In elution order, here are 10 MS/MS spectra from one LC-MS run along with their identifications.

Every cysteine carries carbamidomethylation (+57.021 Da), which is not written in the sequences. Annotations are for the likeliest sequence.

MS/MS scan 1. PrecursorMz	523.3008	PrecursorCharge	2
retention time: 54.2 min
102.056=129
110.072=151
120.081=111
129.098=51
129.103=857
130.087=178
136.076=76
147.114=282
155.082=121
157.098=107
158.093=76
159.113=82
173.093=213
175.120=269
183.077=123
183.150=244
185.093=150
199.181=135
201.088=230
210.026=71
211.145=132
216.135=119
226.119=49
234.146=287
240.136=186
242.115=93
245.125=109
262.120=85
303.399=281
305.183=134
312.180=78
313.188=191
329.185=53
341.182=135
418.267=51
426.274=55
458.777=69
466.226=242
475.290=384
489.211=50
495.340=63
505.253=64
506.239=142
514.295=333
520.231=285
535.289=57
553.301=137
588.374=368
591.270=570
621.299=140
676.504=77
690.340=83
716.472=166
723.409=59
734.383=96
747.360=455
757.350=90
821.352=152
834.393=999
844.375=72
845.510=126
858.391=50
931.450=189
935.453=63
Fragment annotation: [(147.114, "y1 +K"), (234.146, "y2 +S"), (305.183, "y3 +A"), (418.267, "y4 +L"), (475.290, "y5 +G"), (588.374, "y6 +L"), (716.472, "y7 +K"), (845.510, "y8 +E"), (458.777, "y9++ +A"), (201.088, "b2 +EA"), (129.103, "y1-H2O"), (130.087, "y1-NH3"), (216.135, "y2-H2O"), (183.077, "b2-H2O"), (553.301, "b5-H2O"), (723.409, "b7-H2O"), (102.056, "a1"), (173.093, "a2"), (514.295, "p-H2O++"), (329.185, "int(AEK)")]
What it could be:
#1 EAEKLGLASK: 99%

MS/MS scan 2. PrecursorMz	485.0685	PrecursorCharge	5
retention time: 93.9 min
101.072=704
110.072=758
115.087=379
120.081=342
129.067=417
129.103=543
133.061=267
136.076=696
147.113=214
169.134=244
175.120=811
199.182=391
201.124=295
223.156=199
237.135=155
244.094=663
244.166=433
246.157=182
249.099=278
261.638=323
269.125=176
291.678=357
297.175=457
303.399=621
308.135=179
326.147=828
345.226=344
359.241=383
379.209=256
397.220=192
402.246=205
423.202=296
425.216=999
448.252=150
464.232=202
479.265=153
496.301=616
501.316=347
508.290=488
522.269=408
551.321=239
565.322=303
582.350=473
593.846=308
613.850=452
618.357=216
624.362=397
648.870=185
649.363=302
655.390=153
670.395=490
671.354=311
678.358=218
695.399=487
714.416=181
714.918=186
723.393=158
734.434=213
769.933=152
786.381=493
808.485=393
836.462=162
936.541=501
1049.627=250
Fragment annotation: [(175.120, "y1 +R"), (246.157, "y2 +A"), (359.241, "y3 +L"), (496.301, "y4 +H"), (624.362, "y5 +Q"), (695.399, "y6 +A"), (808.485, "y7 +L"), (936.541, "y8 +Q"), (1049.627, "y9 +I"), (593.846, "y10++ +H"), (714.416, "y12++ +IQ"), (326.147, "b3 +STH"), (425.216, "b4 +V"), (522.269, "b5 +P"), (261.638, "b5++"), (678.358, "b7 +VG"), (649.363, "y11-NH3++"), (769.933, "y13-NH3++"), (308.135, "b3-H2O"), (397.220, "a4"), (244.094, "int(GAD)"), (379.209, "int(IQH)"), (101.072, "Q immonium"), (110.072, "H immonium"), (714.918, "y12++ iso1")]
What it could be:
#1 STHVPVGADQIQHIQLAQHLAR at M+2: 98%

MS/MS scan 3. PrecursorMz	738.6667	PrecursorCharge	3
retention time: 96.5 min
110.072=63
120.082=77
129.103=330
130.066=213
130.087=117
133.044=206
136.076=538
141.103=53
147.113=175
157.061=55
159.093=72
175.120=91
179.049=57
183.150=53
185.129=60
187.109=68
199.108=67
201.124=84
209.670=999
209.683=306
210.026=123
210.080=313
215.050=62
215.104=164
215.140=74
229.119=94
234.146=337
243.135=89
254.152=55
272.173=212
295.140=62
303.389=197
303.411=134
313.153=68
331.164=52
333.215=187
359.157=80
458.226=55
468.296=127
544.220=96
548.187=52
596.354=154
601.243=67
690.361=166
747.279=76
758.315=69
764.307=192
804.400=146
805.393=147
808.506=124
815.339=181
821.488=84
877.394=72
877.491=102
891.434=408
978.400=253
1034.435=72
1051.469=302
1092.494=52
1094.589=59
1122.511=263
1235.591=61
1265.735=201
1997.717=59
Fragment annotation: [(147.113, "y1 +K"), (234.146, "y2 +S"), (333.215, "y3 +V"), (690.361, "y6 +GNW"), (804.400, "y7 +N"), (891.434, "y8 +S"), (1051.469, "y9 +C"), (1122.511, "y10 +A"), (1235.591, "y11 +L"), (215.104, "b2 +VD"), (758.315, "b7"), (815.339, "b8 +G"), (978.400, "b9 +Y"), (129.103, "y1-H2O"), (130.087, "y1-NH3"), (1034.435, "y9-NH3"), (187.109, "a2"), (295.140, "int(PTN-H2O)"), (313.153, "int(PTN)"), (544.220, "int(PTNCA)"), (601.243, "int(PTNCAG)"), (133.044, "C(cam) immonium"), (136.076, "Y immonium"), (159.093, "W immonium")]
What it could be:
#1 VDPTNCAGYLACSNGNWVSK at M+1: 99%

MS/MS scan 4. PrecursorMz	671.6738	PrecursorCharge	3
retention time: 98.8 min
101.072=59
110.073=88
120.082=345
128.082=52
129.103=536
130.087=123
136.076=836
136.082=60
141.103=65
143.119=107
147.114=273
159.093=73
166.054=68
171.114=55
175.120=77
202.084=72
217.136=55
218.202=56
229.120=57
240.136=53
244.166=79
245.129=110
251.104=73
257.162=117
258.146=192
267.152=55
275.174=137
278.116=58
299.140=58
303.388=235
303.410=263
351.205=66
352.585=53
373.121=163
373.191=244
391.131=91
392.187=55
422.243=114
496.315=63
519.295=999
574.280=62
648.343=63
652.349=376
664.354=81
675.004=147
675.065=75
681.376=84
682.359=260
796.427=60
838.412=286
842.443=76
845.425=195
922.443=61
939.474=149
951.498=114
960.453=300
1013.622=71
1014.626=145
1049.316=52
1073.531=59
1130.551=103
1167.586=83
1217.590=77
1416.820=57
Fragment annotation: [(147.114, "y1 +K"), (275.174, "y2 +Q"), (422.243, "y3 +F"), (519.295, "y4 +P"), (682.359, "y5 +Y"), (845.425, "y6 +Y"), (960.453, "y7 +D"), (1073.531, "y8 +L"), (1130.551, "y9 +G"), (1217.590, "y10 +S"), (129.103, "b2++ +KK"), (681.376, "b5 +FNY"), (939.474, "b8 +NSG"), (1167.586, "b10 +LD"), (130.087, "y1-NH3"), (257.162, "y2-H2O"), (258.146, "y2-NH3"), (664.354, "b5-NH3"), (922.443, "b8-NH3"), (143.119, "int(GL-CO)"), (171.114, "int(GL)"), (202.084, "int(NS)"), (217.136, "int(PF-CO)"), (229.120, "int(LD)"), (245.129, "int(PF)"), (278.116, "int(NY)"), (373.191, "int(PFQ)"), (392.187, "int(LDY)"), (101.072, "Q immonium"), (120.082, "F immonium"), (136.076, "Y immonium")]
What it could be:
#1 KKFNYNSGLDYYPFQK at M+1: 99%

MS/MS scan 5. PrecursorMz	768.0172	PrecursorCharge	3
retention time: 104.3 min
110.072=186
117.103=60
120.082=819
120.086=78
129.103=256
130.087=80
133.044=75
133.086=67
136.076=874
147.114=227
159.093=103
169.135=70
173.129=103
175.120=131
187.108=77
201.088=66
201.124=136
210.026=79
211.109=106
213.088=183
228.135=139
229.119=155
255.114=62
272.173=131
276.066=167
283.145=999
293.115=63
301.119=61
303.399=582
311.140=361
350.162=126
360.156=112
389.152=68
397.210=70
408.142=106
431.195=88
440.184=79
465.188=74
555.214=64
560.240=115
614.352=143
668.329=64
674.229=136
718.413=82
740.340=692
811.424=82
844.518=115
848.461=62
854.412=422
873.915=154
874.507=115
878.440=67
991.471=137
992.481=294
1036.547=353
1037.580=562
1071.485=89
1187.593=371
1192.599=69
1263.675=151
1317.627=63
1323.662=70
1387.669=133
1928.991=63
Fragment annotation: [(147.114, "y1 +K"), (397.210, "y3 +SY"), (854.412, "y7"), (991.471, "y8 +H"), (1187.593, "y10 +PV"), (1387.669, "y12 +AE"), (873.915, "y15++ +PDF"), (311.140, "b2 +FY"), (440.184, "b3 +E"), (555.214, "b4 +D"), (129.103, "y1-H2O"), (130.087, "y1-NH3"), (283.145, "a2"), (173.129, "int(LS-CO)"), (201.088, "int(AE)"), (201.124, "int(LS)"), (213.088, "int(DP)"), (293.115, "int(YE)"), (360.156, "int(PDF)"), (408.142, "int(YED)"), (431.195, "int(PDFA)"), (560.240, "int(PDFAE)"), (110.072, "H immonium"), (120.082, "F immonium"), (133.044, "C(cam) immonium"), (136.076, "Y immonium"), (992.481, "y8 iso1")]
What it could be:
#1 FYEDPDFAEPVHPSCLSYK at M+1: 99%

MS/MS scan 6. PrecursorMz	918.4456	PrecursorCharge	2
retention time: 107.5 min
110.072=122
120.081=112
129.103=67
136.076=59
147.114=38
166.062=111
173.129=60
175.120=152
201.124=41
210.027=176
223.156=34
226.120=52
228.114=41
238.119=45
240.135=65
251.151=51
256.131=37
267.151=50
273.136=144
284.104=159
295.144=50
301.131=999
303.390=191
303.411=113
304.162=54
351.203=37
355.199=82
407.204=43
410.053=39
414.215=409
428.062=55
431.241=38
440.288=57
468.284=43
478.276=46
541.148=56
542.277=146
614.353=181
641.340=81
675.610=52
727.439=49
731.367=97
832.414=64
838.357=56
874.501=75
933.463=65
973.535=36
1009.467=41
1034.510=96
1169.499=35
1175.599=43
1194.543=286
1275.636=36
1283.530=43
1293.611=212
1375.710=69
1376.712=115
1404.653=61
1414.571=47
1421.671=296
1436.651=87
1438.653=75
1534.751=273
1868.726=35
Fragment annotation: [(175.120, "y1 +R"), (731.367, "y5"), (832.414, "y6 +T"), (933.463, "y7 +T"), (1034.510, "y8 +T"), (1194.543, "y9 +C"), (1293.611, "y10 +V"), (1421.671, "y11 +Q"), (1534.751, "y12 +I"), (301.131, "b2 +YH"), (414.215, "b3 +I"), (542.277, "b4 +Q"), (641.340, "b5 +V"), (1404.653, "y11-NH3"), (273.136, "a2"), (223.156, "int(HI-CO)"), (251.151, "int(HI)"), (478.276, "int(HIQV)"), (110.072, "H immonium"), (136.076, "Y immonium")]
What it could be:
#1 YHIQVCTTTPCWLR at M+1: 99%

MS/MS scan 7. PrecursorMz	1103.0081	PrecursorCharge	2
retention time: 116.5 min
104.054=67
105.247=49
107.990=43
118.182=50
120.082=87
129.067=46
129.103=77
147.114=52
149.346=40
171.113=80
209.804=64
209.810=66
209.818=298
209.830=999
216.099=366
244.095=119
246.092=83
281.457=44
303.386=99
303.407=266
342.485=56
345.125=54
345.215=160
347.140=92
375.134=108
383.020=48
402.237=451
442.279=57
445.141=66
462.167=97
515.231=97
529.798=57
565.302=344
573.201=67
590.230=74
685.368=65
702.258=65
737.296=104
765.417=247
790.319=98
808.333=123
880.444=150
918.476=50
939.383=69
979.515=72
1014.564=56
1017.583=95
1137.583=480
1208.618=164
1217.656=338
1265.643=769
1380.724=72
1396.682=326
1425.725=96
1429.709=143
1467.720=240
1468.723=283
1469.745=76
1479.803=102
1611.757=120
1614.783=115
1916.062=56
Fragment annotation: [(147.114, "y1 +K"), (345.215, "y3 +PT"), (402.237, "y4 +G"), (565.302, "y5 +Y"), (765.417, "y7 +SL"), (880.444, "y8 +D"), (979.515, "y9 +V"), (1137.583, "y11 +GT"), (1208.618, "y12 +A"), (1265.643, "y13 +G"), (1396.682, "y14 +M"), (1467.720, "y15 +A"), (1614.783, "y16 +F"), (216.099, "b2 +TN"), (347.140, "b3 +M"), (462.167, "b4 +D"), (590.230, "b5 +Q"), (737.296, "b6 +F"), (808.333, "b7 +A"), (129.103, "y1-H2O"), (445.141, "b4-NH3"), (573.201, "b5-NH3"), (790.319, "b7-H2O"), (129.067, "int(GA)"), (244.095, "int(DQ)"), (246.092, "int(NM)"), (375.134, "int(MDQ)"), (104.054, "M immonium"), (120.082, "F immonium"), (1468.723, "y15 iso1")]
What it could be:
#1 TNMDQFAMGAGTVDSLYGPTK at M+1: 99%

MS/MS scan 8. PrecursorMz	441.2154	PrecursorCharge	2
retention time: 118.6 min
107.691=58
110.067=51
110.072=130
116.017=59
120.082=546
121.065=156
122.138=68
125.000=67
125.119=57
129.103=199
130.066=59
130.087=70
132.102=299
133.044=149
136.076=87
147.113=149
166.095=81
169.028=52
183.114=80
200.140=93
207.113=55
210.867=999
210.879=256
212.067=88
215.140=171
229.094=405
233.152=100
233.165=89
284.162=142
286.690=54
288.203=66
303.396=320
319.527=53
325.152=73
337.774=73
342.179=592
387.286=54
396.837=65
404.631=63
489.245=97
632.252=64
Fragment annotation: [(132.102, "y1 +L"), (233.152, "y2 +T"), (229.094, "b2 +NN"), (342.179, "b3 +L"), (489.245, "b4 +F"), (215.140, "y2-H2O"), (212.067, "b2-NH3"), (325.152, "b3-NH3"), (632.252, "b5-NH3"), (120.082, "F immonium"), (133.044, "C(cam) immonium")]
What it could be:
#1 NNLFCTL: 98%

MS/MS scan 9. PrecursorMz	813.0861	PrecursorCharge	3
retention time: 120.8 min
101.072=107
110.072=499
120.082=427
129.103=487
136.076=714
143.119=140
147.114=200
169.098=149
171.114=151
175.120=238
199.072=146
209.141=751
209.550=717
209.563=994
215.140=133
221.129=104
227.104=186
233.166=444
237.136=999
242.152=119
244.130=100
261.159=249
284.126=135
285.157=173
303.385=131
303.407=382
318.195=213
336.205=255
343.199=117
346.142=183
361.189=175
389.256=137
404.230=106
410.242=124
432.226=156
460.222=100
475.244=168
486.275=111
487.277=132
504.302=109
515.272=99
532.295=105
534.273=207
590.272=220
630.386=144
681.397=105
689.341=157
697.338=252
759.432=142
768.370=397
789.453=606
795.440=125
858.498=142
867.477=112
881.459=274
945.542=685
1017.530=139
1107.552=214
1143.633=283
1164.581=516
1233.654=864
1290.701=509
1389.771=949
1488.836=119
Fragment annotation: [(147.114, "y1 +K"), (261.159, "y2 +N"), (534.273, "y4 +CL"), (697.338, "y5 +Y"), (768.370, "y6 +A"), (881.459, "y7 +I"), (1107.552, "y9 +PE"), (1164.581, "y10 +G"), (242.152, "b3 +AGL"), (343.199, "b4 +T"), (129.103, "y1-H2O"), (244.130, "y2-NH3"), (681.397, "b8-H2O"), (795.440, "b9-H2O"), (101.072, "a2"), (284.126, "int(GPE)"), (285.157, "int(GLN)"), (460.222, "int(PAYQ)"), (136.076, "Y immonium")]
What it could be:
#1 AGLTSVGLNPAYQGPEIAYCLNK at M+1: 90%

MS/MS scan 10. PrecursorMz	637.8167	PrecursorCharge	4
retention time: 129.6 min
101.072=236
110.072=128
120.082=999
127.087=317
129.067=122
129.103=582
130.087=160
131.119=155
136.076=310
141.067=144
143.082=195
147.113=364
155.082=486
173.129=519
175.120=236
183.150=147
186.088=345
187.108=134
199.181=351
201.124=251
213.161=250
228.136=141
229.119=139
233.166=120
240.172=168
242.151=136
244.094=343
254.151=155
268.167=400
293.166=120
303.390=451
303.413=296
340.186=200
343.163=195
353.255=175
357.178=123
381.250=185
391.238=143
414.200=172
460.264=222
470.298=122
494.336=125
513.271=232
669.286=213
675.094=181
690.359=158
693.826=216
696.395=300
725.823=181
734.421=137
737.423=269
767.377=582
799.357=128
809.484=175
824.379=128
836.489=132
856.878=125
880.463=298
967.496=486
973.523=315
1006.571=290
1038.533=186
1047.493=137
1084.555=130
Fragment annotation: [(175.120, "y1 +R"), (460.264, "y3 +RE"), (669.286, "y10++"), (725.823, "y11++ +L"), (799.357, "y12++ +F"), (155.082, "b2 +GP"), (268.167, "b3 +I"), (381.250, "b4 +L"), (494.336, "b5 +L"), (737.423, "b7 +QD"), (836.489, "b8 +V"), (693.826, "y11-CH4SO++"), (127.087, "a2"), (240.172, "a3"), (353.255, "a4"), (343.163, "int(QDV)"), (357.178, "int(LQD)"), (101.072, "Q immonium"), (110.072, "H immonium"), (120.082, "F immonium")]
What it could be:
#1 GPILLQDVNFLDEM[Oxidation]SHFDRER at M+1: 90%
#2 GPILLQDVN[Deamidated]FLDEM[Oxidation]SHFDRER: 10%

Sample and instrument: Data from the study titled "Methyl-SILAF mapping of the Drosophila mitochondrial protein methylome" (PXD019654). Sample: Drosophila melanogaster. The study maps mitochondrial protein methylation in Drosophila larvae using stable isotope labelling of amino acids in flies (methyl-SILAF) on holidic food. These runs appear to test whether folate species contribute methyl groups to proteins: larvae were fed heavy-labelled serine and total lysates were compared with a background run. The digesting enzyme was trypsin. The technique used to fragment the peptides was HCD.